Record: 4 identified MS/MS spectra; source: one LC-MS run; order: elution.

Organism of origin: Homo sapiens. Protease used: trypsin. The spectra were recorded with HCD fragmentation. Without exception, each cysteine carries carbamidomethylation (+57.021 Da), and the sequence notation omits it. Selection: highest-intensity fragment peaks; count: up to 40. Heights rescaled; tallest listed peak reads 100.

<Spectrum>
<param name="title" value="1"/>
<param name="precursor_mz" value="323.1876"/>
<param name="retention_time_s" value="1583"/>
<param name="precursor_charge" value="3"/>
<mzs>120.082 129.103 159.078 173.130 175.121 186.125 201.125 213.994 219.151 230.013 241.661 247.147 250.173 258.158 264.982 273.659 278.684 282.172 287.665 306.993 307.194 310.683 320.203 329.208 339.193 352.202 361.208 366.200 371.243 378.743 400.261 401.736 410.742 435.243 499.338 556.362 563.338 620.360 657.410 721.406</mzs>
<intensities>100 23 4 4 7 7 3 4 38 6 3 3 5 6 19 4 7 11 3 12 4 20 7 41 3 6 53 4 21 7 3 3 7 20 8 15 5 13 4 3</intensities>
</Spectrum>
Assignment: FVTGKLM(+15.99)R
Conf.: almost certain, 99%
Theoretical neutral mass: 966.5321 Da; Cleavages seen: 6 of 7
Peak annotations: 175.12 y1, 435.24 y3, 563.34 y4, 282.17 y4(2+), 620.36 y5, 310.68 y5(2+), 721.41 y6, 361.21 y6(2+), 410.74 y7(2+), 247.15 b2, 258.16 y2-CH4SO, 371.24 y3-CH4SO, 499.34 y4-CH4SO, 250.17 y4-CH4SO(2+), 273.66 y4-NH3(2+), 556.36 y5-CH4SO, 278.68 y5-CH4SO(2+), 657.41 y6-CH4SO, 329.21 y6-CH4SO(2+), 352.20 y6-H2O(2+), 378.74 y7-CH4SO(2+), 401.74 y7-H2O(2+), 219.15 a2, 320.20 a3, 159.08 internal-TG, 173.13 internal-VT-CO, 186.13 internal-GK, 201.13 internal-VT, 400.26 internal-TGKL, 120.08 imm(F)

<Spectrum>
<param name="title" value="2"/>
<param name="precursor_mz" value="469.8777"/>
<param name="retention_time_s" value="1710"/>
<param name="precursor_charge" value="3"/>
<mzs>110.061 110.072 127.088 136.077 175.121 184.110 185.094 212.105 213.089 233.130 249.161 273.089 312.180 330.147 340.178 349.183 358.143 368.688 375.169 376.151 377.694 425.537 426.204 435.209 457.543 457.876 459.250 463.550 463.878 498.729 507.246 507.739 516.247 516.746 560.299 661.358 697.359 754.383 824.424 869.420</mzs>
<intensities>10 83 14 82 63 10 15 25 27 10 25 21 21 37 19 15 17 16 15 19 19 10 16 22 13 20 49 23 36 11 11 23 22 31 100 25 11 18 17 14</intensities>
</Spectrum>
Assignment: (+42.01)-NGYYNGHTFHR
Conf.: highly likely, 90%
Theoretical neutral mass: 1406.6116 Da; Cleavages seen: 7 of 10
Peak annotations: 175.12 y1, 312.18 y2, 459.25 y3, 560.30 y4, 697.36 y5, 349.18 y5(2+), 754.38 y6, 377.69 y6(2+), 516.25 y8(2+), 340.18 y5-H2O(2+), 368.69 y6-H2O(2+), 426.20 y7-NH3(2+), 507.25 y8-H2O(2+), 507.74 y8-NH3(2+), 463.88 p-H2O(3+), 110.07 imm(H), 136.08 imm(Y)

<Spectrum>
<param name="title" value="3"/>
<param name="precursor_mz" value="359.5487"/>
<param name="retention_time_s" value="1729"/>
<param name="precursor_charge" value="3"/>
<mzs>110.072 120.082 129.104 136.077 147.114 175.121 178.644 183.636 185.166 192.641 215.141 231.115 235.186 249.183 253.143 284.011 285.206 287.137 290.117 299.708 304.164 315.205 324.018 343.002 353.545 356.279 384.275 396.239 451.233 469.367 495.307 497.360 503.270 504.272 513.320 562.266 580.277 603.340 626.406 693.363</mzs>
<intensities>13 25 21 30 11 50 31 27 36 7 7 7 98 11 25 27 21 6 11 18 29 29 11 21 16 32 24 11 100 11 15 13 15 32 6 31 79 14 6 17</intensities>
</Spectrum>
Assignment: RKVLEFER
Conf.: almost certain, 99%
Theoretical neutral mass: 1075.6138 Da; Cleavages seen: 6 of 7
Peak annotations: 175.12 y1, 304.16 y2, 451.23 y3, 580.28 y4, 693.36 y5, 285.21 b2, 384.28 b3, 192.64 b3(2+), 497.36 b4, 249.18 b4(2+), 626.41 b5, 287.14 y2-NH3, 562.27 y4-H2O, 183.64 b3-H2O(2+), 356.28 a3, 469.37 a4, 353.55 p-H2O(3+), 120.08 imm(F)

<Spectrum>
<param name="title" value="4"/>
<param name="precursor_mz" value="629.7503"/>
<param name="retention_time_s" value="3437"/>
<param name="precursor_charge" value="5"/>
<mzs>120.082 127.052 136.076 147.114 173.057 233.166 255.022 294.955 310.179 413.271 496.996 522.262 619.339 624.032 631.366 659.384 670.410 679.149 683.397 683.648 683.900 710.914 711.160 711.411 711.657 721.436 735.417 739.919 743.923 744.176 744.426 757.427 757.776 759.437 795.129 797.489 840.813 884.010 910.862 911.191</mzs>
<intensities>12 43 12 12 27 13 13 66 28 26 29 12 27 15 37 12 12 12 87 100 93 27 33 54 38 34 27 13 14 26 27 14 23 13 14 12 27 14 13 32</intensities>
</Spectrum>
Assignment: GDNQPLHIFDKLHTSPLTQIRLNPVYK
Conf.: highly likely, 90%
Theoretical neutral mass: 3143.6880 Da; Cleavages seen: 9 of 26
Peak annotations: 147.11 y1, 310.18 y2, 721.44 y12(2+), 884.01 y15(2+), 757.43 y19(3+), 795.13 y20(3+), 840.81 y21(3+), 910.86 y23(3+), 173.06 b2, 120.08 imm(F), 136.08 imm(Y), 911.19 y23(3+) 13C